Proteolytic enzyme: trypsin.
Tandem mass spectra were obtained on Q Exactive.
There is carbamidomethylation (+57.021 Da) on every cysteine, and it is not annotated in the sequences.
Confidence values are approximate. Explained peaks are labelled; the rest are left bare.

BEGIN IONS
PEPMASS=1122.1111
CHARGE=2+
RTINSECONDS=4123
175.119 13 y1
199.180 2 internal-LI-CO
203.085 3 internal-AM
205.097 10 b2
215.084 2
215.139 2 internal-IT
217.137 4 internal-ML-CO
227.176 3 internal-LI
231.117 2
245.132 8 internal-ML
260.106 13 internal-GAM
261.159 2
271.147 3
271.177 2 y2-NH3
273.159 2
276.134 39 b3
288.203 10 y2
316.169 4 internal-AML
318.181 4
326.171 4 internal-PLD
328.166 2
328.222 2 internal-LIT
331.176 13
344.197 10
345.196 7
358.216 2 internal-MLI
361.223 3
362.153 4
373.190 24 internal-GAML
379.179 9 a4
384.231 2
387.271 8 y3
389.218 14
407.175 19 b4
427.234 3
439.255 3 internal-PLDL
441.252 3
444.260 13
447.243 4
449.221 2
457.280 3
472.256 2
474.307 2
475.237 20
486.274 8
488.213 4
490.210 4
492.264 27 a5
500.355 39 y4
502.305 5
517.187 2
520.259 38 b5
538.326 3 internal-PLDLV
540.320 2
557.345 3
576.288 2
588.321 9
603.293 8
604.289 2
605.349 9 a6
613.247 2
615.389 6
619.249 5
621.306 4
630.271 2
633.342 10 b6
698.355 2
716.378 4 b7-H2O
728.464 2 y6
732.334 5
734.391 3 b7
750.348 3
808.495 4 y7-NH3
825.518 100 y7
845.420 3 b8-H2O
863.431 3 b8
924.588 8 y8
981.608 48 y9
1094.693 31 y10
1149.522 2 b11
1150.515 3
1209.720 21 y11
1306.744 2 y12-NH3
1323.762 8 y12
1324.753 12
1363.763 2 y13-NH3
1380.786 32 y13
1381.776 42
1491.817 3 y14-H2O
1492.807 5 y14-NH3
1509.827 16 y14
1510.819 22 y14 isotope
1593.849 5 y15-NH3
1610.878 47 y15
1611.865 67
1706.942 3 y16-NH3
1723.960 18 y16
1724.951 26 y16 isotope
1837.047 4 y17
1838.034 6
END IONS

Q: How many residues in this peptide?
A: 21 residues in total.

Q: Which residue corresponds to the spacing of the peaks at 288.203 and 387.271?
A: Subtraction gives 99.068, which matches the residue mass of valine (V) (99.068).

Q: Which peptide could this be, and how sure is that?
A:
- FGAMLITEGNDIGVPLDLVLR	almost certain

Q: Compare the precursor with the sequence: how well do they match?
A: By calculation the m/z is 1122.1088, which means an error of +2.0 ppm.

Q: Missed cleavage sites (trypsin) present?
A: It has none.

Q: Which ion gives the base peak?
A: Peak m/z 825.518 -> y7: the last 7 residues (PLDLVLR), charge 1+.